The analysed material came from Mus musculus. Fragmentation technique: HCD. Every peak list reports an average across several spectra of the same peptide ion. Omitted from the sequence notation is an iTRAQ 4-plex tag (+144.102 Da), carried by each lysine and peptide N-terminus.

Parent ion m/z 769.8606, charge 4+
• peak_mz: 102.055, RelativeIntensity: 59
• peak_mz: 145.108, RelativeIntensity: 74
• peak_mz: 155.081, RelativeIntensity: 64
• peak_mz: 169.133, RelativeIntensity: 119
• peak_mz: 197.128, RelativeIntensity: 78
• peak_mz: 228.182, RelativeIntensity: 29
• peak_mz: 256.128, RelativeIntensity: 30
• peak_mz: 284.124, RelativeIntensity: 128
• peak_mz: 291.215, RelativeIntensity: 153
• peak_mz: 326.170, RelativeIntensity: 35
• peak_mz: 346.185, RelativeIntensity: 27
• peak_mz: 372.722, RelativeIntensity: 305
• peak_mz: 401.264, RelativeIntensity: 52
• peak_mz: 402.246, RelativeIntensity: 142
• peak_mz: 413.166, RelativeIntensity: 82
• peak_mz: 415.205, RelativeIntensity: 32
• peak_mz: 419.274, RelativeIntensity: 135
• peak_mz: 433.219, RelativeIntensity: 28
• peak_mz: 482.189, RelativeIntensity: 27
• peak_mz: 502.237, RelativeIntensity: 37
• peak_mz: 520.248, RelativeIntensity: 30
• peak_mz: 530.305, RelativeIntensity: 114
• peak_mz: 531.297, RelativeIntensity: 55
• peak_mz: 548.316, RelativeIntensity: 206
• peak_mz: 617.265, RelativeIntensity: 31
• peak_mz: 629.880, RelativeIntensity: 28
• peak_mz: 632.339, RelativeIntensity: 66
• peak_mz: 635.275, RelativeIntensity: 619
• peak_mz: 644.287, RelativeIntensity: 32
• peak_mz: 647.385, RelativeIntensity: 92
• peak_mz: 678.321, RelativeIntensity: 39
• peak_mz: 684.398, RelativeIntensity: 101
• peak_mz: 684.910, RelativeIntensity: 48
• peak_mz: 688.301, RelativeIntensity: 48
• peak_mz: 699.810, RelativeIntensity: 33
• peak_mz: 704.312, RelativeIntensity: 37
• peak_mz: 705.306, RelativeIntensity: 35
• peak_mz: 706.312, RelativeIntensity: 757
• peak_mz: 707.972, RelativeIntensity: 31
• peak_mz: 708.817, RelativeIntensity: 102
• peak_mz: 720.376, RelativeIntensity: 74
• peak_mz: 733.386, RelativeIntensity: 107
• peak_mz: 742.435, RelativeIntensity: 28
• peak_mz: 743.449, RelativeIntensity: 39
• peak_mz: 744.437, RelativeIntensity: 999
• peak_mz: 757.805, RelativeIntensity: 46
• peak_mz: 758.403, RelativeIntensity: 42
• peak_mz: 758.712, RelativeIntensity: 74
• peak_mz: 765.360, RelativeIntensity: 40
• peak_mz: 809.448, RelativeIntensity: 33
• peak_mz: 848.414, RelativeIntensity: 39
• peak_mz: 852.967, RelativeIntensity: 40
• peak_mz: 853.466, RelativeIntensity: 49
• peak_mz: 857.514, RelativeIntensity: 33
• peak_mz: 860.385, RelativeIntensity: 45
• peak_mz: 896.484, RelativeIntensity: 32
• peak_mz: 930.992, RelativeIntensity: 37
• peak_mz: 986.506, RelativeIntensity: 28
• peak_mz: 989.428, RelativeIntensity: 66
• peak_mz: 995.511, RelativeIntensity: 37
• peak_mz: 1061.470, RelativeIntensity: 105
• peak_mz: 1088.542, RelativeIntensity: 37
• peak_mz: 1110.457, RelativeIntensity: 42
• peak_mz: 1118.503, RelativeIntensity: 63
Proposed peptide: SNSSDAPGEES[+79.9663]SSETEKEIPVEQK (fair, 65%) or SNSSDAPGEESS[+79.9663]SETEKEIPVEQK (speculative, 25%) or SNSSDAPGEESSS[+79.9663]ETEKEIPVEQK (speculative, 5%)
The site of the modification is ambiguous.
From protein: Nucleolar RNA helicase 2 (Ddx21, Q9JIK5) | Protein positions: 233-256 | Species: Mus musculus
What each peak is (first sequence):
• peak_mz: 102.055, RelativeIntensity: 59, id: Imm-E
• peak_mz: 145.108, RelativeIntensity: 74, id: cleaved tag
• peak_mz: 155.081, RelativeIntensity: 64, id: int PG
• peak_mz: 169.133, RelativeIntensity: 119, id: int PV-28
• peak_mz: 197.128, RelativeIntensity: 78, id: int PV
• peak_mz: 228.182, RelativeIntensity: 29, id: ?
• peak_mz: 256.128, RelativeIntensity: 30, id: ?
• peak_mz: 284.124, RelativeIntensity: 128, id: int DAP
• peak_mz: 291.215, RelativeIntensity: 153, id: y1
• peak_mz: 326.170, RelativeIntensity: 35, id: int PVE
• peak_mz: 346.185, RelativeIntensity: 27, id: b2
• peak_mz: 372.722, RelativeIntensity: 305, id: y5^2+
• peak_mz: 401.264, RelativeIntensity: 52, id: y2-18
• peak_mz: 402.246, RelativeIntensity: 142, id: y2-17
• peak_mz: 413.166, RelativeIntensity: 82, id: int PGEE
• peak_mz: 415.205, RelativeIntensity: 32, id: b3-18
• peak_mz: 419.274, RelativeIntensity: 135, id: y2
• peak_mz: 433.219, RelativeIntensity: 28, id: b3
• peak_mz: 482.189, RelativeIntensity: 27, id: ?
• peak_mz: 502.237, RelativeIntensity: 37, id: b4-18
• peak_mz: 520.248, RelativeIntensity: 30, id: b4
• peak_mz: 530.305, RelativeIntensity: 114, id: y3-18
• peak_mz: 531.297, RelativeIntensity: 55, id: int EKE
• peak_mz: 548.316, RelativeIntensity: 206, id: y3
• peak_mz: 617.265, RelativeIntensity: 31, id: b5-18
• peak_mz: 629.880, RelativeIntensity: 28, id: y8^2+
• peak_mz: 632.339, RelativeIntensity: 66, id: int ETEK
• peak_mz: 635.275, RelativeIntensity: 619, id: b5
• peak_mz: 644.287, RelativeIntensity: 32, id: ?
• peak_mz: 647.385, RelativeIntensity: 92, id: y4
• peak_mz: 678.321, RelativeIntensity: 39, id: a6
• peak_mz: 684.398, RelativeIntensity: 101, id: ?
• peak_mz: 684.910, RelativeIntensity: 48, id: ?
• peak_mz: 688.301, RelativeIntensity: 48, id: b6-18
• peak_mz: 699.810, RelativeIntensity: 33, id: ?
• peak_mz: 704.312, RelativeIntensity: 37, id: ?
• peak_mz: 705.306, RelativeIntensity: 35, id: ?
• peak_mz: 706.312, RelativeIntensity: 757, id: b6
• peak_mz: 707.972, RelativeIntensity: 31, id: ?
• peak_mz: 708.817, RelativeIntensity: 102, id: ?
• peak_mz: 720.376, RelativeIntensity: 74, id: ?
• peak_mz: 733.386, RelativeIntensity: 107, id: ?
• peak_mz: 742.435, RelativeIntensity: 28, id: ?
• peak_mz: 743.449, RelativeIntensity: 39, id: ?
• peak_mz: 744.437, RelativeIntensity: 999, id: y5
• peak_mz: 757.805, RelativeIntensity: 46, id: ?
• peak_mz: 758.403, RelativeIntensity: 42, id: ?
• peak_mz: 758.712, RelativeIntensity: 74, id: ?
• peak_mz: 765.360, RelativeIntensity: 40, id: p-18^4+
• peak_mz: 809.448, RelativeIntensity: 33, id: y11^2+
• peak_mz: 848.414, RelativeIntensity: 39, id: ?
• peak_mz: 852.967, RelativeIntensity: 40, id: y12^2+
• peak_mz: 853.466, RelativeIntensity: 49, id: y12^2+ isotope
• peak_mz: 857.514, RelativeIntensity: 33, id: y6
• peak_mz: 860.385, RelativeIntensity: 45, id: b8
• peak_mz: 896.484, RelativeIntensity: 32, id: y13^2+
• peak_mz: 930.992, RelativeIntensity: 37, id: y14-98^2+
• peak_mz: 986.506, RelativeIntensity: 28, id: ?
• peak_mz: 989.428, RelativeIntensity: 66, id: b9
• peak_mz: 995.511, RelativeIntensity: 37, id: y15-98^2+
• peak_mz: 1061.470, RelativeIntensity: 105, id: b18-98^2+
• peak_mz: 1088.542, RelativeIntensity: 37, id: y17-98^2+
• peak_mz: 1110.457, RelativeIntensity: 42, id: b18^2+
• peak_mz: 1118.503, RelativeIntensity: 63, id: ?